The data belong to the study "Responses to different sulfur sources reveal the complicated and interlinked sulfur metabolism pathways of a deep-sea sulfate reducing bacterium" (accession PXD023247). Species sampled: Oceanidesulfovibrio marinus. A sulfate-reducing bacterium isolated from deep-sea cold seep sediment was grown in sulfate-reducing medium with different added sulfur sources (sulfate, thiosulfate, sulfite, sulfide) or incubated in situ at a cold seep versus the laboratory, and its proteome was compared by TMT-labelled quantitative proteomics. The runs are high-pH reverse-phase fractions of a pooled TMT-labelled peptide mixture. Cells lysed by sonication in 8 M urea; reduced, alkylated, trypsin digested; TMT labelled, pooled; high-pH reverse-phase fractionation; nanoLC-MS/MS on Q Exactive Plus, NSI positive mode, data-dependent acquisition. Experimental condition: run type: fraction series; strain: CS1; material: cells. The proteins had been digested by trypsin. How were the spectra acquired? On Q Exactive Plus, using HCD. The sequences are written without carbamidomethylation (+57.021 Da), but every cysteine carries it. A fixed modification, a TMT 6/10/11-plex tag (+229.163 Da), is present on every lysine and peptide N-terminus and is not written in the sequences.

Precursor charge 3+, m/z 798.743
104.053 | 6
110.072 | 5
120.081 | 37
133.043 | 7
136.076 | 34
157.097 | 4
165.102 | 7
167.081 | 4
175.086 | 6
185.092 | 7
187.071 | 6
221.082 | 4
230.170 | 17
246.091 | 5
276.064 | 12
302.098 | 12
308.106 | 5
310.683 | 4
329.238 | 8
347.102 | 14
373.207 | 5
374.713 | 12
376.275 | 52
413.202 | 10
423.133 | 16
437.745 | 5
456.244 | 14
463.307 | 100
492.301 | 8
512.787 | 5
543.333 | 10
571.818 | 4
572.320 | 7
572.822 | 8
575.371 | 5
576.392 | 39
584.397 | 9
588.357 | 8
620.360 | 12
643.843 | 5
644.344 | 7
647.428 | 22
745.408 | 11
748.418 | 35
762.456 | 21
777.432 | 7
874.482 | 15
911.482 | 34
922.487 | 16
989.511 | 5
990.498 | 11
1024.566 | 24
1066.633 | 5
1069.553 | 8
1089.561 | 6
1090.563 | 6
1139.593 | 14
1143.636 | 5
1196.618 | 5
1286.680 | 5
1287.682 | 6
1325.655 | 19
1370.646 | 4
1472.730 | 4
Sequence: VYQQYIDGEFCDALSK
Estimated probability: 99%
Alternative assignments: -
Elemental formula: C102[13C]8H166N22[15N]2O33S; Cleavages seen: 15 of 15; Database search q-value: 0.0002; Neutral mass: 2393.207 Da; Residues the ladder does not order: none
Marked peaks: 120.081 = Imm-F; 133.043 = Imm-C(cam); 136.076 = Imm-Y; 187.071 = internal-GE; 230.170 = tag ion; 276.064 = internal-CD; 302.098 = internal-DGE; 308.106 = internal-FC; 329.238 = b1; 347.102 = internal-CDA; 376.275 = y1; 423.133 = internal-FCD; 463.307 = y2; 492.301 = b2; 576.392 = y3; 620.360 = b3; 647.428 = y4; 748.418 = b4; 762.456 = y5; 911.482 = b5; 922.487 = y6; 1024.566 = b6; 1069.553 = y7; 1139.593 = b7; 1196.618 = b8; 1325.655 = b9; 1370.646 = y10; 1472.730 = b10